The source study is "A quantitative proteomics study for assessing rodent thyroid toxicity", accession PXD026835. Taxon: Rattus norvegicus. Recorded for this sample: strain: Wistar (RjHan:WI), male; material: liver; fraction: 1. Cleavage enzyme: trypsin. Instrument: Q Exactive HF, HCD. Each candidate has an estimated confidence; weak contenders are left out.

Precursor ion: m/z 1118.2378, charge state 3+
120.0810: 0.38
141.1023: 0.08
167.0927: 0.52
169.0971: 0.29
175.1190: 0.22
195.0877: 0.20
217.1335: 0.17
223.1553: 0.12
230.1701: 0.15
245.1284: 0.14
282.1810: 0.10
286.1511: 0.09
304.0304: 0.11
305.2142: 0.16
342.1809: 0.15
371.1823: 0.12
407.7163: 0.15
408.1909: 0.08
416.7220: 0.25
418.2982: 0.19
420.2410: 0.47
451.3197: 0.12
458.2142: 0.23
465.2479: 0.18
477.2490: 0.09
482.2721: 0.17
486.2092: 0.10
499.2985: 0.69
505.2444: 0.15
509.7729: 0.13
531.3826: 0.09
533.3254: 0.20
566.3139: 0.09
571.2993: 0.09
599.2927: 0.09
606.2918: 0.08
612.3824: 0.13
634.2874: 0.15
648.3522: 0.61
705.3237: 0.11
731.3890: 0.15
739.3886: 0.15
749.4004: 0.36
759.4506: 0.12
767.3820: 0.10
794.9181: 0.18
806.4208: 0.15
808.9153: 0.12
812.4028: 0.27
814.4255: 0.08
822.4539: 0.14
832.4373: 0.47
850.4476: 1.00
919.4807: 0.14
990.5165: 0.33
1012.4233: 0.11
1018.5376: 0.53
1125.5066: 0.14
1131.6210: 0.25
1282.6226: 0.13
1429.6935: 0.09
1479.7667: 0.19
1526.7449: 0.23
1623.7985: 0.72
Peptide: [TMTpro]-DIDTTPAISGFGHLPPFYEAC[Carbamidomethyl]FIPVQR [99%]
Modified residues: a TMTpro tag on the N-terminus and carbamidomethylation on C21
Calculated monoisotopic mass: 3351.6923 Da
Error: -0.2 ppm
Matched intensity: 76%
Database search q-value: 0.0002
Fragment matches: 850.4476 b5, 1623.7985 y13, 499.2985 y4, 648.3522 b3, 1018.5376 b7, 167.0927 int GH-28, 832.4373 b5-18, 420.2410 b1, 120.0810 imm. F, 749.4004 b4, 990.5165 y8, 169.0971 int PA, 812.4028 y13(2+), 1131.6210 b8, 1526.7449 y12, 175.1190 y1, 195.0877 int GH, 533.3254 b2, 1479.7667 b12, 482.2721 y4-17, 217.1335 int PF-28, 305.2142 tag ion, 342.1809 int PPF, 731.3890 b4-18, 505.2444 int PPFY, 634.2874 int PPFYE, 245.1284 int PF, 822.4539 a5, 919.4807 y7, 1282.6226 y10, 612.3824 y5, 759.4506 y6, 808.9153 b13(2+), 705.3237 int PPFYEA, 282.1810 int PAI, 286.1511 y2-17, 1429.6935 y11, 408.1909 int PFY, 141.1023 int PA-28